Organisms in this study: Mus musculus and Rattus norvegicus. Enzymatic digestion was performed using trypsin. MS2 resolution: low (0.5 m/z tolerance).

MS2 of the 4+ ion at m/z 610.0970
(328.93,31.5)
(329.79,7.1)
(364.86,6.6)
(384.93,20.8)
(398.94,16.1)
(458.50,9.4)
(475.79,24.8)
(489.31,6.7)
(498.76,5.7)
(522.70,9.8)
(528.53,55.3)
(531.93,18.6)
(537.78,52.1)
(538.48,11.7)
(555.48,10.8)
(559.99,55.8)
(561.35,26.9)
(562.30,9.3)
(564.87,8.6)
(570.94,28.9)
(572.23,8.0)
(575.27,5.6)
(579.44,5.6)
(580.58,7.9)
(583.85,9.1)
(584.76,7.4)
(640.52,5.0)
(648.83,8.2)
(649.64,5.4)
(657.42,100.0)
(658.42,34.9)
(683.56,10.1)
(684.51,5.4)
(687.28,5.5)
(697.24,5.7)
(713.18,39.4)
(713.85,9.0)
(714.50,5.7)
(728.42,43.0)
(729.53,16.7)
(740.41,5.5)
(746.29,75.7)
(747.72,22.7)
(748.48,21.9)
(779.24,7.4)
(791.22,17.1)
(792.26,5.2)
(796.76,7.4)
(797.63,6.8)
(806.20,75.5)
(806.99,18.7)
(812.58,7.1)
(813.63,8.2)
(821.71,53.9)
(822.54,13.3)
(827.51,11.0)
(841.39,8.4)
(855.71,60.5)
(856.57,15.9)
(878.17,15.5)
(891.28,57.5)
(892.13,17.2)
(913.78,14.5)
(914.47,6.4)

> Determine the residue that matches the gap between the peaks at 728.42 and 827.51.
For a gap of 99.09, the match is valine (V), with residue mass 99.07.

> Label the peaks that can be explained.
489.31: y5
657.42: y7 +PA
728.42: y8 +A
364.86: y8++
827.51: y9 +V
821.71: y15++
878.17: y16++ +L
913.78: y17++ +A
398.94: b7++
648.83: b11++
713.18: b12++ +Q
475.79: b12+++
806.20: b13++ +W
537.78: b13+++
855.71: b14++ +V
891.28: b15++ +A
683.56: b6 or b18+++
658.42: y7 M+1
729.53: y8 M+1

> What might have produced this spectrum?
RKTLLALFTDHQWVAPAVATAK [0.99]

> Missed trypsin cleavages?
The missed-cleavage count is 2, with no cut after R1 and K2.

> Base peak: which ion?
At m/z 657.42 the ion is y7, which denotes the last 7 residues (PAVATAK), charge 1+.